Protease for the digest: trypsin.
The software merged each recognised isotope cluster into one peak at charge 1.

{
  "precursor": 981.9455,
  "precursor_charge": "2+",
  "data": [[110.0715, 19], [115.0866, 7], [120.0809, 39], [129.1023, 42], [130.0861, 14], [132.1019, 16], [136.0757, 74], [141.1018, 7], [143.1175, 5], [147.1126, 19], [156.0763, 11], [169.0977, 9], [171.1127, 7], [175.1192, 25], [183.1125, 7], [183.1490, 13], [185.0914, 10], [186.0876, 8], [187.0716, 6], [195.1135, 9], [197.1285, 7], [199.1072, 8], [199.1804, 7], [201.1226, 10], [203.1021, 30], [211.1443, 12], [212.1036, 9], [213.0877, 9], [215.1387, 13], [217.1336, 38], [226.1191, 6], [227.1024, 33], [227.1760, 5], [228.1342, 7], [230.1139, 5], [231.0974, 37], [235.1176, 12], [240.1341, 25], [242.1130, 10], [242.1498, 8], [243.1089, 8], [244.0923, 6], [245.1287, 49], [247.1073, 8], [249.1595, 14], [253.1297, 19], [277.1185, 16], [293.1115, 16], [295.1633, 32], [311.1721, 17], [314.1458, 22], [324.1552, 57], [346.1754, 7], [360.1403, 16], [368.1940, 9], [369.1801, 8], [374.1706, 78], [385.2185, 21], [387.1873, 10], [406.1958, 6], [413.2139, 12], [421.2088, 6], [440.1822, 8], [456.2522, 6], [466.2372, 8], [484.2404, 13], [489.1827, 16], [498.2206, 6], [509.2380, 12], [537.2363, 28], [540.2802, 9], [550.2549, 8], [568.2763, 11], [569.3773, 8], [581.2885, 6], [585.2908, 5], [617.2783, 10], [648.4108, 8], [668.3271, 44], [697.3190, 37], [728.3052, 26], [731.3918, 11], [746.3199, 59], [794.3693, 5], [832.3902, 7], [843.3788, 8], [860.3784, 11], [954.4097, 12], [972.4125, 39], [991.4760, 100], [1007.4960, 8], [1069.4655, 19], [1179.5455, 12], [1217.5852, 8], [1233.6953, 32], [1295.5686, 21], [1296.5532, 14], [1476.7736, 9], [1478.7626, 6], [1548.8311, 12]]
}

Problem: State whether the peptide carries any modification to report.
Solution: No.

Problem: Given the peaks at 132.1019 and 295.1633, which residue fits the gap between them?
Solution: The gap comes to 163.0614. The residue that fits is tyrosine (Y), residue mass 163.0633.

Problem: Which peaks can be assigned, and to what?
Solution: 132.1019: y1 | 295.1633: y2 | 668.3271: y5 | 991.4760: y8 | 1217.5852: y10 | 231.0974: b2 | 360.1403: b3 | 489.1827: b4 | 617.2783: b5 | 746.3199: b6 | 843.3788: b7 | 972.4125: b8 | 1069.4655: b9 | 1295.5686: b11 | 406.1958: y3-H2O | 213.0877: b2-H2O | 728.3052: b6-H2O | 954.4097: b8-H2O | 203.1021: a2 | 324.1552: internal-PEP | 374.1706: internal-EPF | 387.1873: internal-EEK | 421.2088: internal-PEPP | 440.1822: internal-FEY | 484.2404: internal-EKEP | 537.2363: internal-PFEY | 568.2763: internal-PPEPF | 697.3190: internal-PPEPFE | 120.0809: immonium F | 136.0757: immonium Y

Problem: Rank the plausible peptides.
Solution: TEEEKEPEPPEPFEYL (secure)

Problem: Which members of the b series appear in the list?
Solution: b2, b3, b4, b5, b6, b7, b8, b9 and b11.